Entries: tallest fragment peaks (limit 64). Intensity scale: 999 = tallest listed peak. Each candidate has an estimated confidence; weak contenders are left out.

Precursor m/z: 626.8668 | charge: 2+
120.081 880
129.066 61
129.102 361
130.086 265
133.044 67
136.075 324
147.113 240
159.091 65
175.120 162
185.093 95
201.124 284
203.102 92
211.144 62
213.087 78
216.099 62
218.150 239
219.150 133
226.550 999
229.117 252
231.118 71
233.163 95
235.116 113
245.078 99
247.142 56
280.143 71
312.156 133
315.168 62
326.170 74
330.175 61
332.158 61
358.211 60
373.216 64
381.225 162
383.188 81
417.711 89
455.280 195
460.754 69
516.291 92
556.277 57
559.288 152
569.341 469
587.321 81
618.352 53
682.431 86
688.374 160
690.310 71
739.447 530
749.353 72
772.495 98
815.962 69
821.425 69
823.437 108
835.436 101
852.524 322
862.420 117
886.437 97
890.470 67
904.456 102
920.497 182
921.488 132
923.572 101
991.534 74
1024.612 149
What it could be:
1. VETALGLPVTPR, secure, 99%
PTMs: none
Formula: C56H97N15O17
Error: +0.3 ppm
Bonds covered: 8 of 11
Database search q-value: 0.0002
Order not fixed by the main ion series: V1-E2, P8-V9, T10-P11
Fragment matches:
120.081 880 unassigned
129.066 61 unassigned
129.102 361 unassigned
130.086 265 unassigned
133.044 67 unassigned
136.075 324 unassigned
147.113 240 unassigned
159.091 65 unassigned
175.120 162 y1
185.093 95 unassigned
201.124 284 a2
203.102 92 unassigned
211.144 62 unassigned
213.087 78 unassigned
216.099 62 unassigned
218.150 239 unassigned
219.150 133 unassigned
226.550 999 unassigned
229.117 252 b2
231.118 71 unassigned
233.163 95 unassigned
235.116 113 unassigned
245.078 99 unassigned
247.142 56 unassigned
280.143 71 unassigned
312.156 133 b3-18
315.168 62 unassigned
326.170 74 unassigned
330.175 61 unassigned
332.158 61 unassigned
358.211 60 unassigned
373.216 64 y3
381.225 162 unassigned
383.188 81 b4-18
417.711 89 unassigned
455.280 195 unassigned
460.754 69 unassigned
516.291 92 unassigned
556.277 57 unassigned
559.288 152 unassigned
569.341 469 y5
587.321 81 unassigned
618.352 53 prec-17^2
682.431 86 y6
688.374 160 unassigned
690.310 71 unassigned
739.447 530 y7
749.353 72 unassigned
772.495 98 unassigned
815.962 69 unassigned
821.425 69 unassigned
823.437 108 unassigned
835.436 101 unassigned
852.524 322 y8
862.420 117 unassigned
886.437 97 unassigned
890.470 67 unassigned
904.456 102 unassigned
920.497 182 unassigned
921.488 132 unassigned
923.572 101 y9
991.534 74 unassigned
1024.612 149 y10

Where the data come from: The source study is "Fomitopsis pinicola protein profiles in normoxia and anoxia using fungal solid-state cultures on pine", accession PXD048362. Taxon: Fomitopsis pinicola. Proteins were cut into peptides with trypsin. MS instrument: Orbitrap Exploris 480.